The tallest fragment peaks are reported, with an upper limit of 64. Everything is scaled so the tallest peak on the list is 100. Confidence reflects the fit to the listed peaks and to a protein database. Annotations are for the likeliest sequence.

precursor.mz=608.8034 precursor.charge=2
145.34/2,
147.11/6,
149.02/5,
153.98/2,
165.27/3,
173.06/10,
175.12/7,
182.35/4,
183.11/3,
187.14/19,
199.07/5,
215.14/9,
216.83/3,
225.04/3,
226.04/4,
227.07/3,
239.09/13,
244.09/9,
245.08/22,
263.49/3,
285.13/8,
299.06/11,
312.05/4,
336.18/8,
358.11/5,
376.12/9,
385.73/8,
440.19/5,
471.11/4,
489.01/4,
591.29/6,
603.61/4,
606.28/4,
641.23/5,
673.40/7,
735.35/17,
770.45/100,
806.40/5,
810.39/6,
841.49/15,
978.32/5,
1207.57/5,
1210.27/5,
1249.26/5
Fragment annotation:
770.45  y7+
245.08  b2+
841.49  y8+
376.12  b3+
385.73  y7++
175.12  y1+
673.40  y6+
358.11  b3-H2O+
227.07  b2-H2O+
Peptide candidates:
1) EDMAPLNLSAR (99%)
Modifications: none | Elemental formula: C50H85N15O18S | Theoretical neutral mass: 1215.5918 Da | Precursor error: +0.4 ppm | Bonds covered: 5 of 10 | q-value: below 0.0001 | Measured neutral mass: 1215.592 Da

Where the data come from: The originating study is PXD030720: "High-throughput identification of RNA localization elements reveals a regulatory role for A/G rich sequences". The biological source of the sample is Mus musculus. Recorded for this sample: material: RNA pull-down eluate from differentiated neuronal cell lysate; extract: desthiobiotinylated RNA affinity purification. The sample was digested using trypsin. The data come from Q Exactive HF. Fragment m/z values are singly charged equivalents where a charge could be assigned, and as recorded otherwise.